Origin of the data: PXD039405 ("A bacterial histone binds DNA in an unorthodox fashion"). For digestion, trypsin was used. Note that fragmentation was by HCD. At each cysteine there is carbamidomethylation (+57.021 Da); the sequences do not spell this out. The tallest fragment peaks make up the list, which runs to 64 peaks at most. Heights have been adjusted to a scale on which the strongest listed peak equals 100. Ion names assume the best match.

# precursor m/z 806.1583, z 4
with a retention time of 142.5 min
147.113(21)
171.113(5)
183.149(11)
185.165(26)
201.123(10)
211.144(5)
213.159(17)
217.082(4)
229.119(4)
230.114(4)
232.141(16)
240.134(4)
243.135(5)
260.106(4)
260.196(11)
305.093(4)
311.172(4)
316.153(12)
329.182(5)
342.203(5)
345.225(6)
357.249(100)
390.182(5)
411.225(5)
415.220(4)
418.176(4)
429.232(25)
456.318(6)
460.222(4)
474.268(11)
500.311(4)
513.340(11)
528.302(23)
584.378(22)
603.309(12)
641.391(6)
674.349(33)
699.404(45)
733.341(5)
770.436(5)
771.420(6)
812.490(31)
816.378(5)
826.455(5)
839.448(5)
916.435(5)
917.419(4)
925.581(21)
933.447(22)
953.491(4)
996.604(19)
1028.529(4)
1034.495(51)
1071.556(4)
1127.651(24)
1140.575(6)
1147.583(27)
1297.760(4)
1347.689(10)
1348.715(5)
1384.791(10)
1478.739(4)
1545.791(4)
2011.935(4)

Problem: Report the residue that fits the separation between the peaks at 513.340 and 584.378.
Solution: gap=71.038; residue=alanine (A); residue mass=71.037

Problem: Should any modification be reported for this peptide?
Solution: Modifications to report: none.

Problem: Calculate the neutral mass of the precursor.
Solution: Subtract 1.00728 from the m/z and multiply the result by 4: 3220.604 Da.

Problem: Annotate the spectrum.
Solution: {"y(1)": 147.113, "y(2)": 260.196, "y(3)": 357.249, "y(4)": 456.318, "y(5)": 513.340, "y(6)": 584.378, "y(7)": 699.404, "y(8)": 812.490, "y(9)": 925.581, "y(10)": 996.604, "y(11)": 1127.651, "y(13)": 1297.760, "y(14)": 1384.791, "b(2)": 213.159, "b(4)": 429.232, "b(5)": 528.302, "b(6)": 641.391, "b(7)": 770.436, "b(10)": 1028.529, "b(4)-H2O": 411.225, "b(8)-H2O": 839.448, "b(9)-H2O": 953.491, "a(2)": 185.165, "a(5)": 500.311, "internal-PL-CO": 183.149, "internal-TV": 201.123, "internal-PL": 211.144, "internal-SE": 217.082, "internal-EV": 229.119, "internal-LE": 243.135, "internal-VC": 260.106, "internal-CSG": 305.093, "internal-VSE": 316.153, "internal-EVL": 342.203, "internal-VSEV": 415.220, "internal-GTVC": 418.176}

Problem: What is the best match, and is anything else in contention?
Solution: IVSEVLESNGSSSMGTVCSGIMALLDAGVPLK
Estimated probability: 99%
Probable second peptide in the scan: VAISAAALENMSLITQMAEEIGR, 3+, precursor 806.75. Ions: b(2) 171.113, y(2) 232.141, y(3) 345.225, y(4) 474.268, y(5) 603.309, y(6) 674.349, y(8) 933.447, y(9) 1034.495, b(11) 1071.556, y(10) 1147.583, y(12) 1347.689, y(13) 1478.739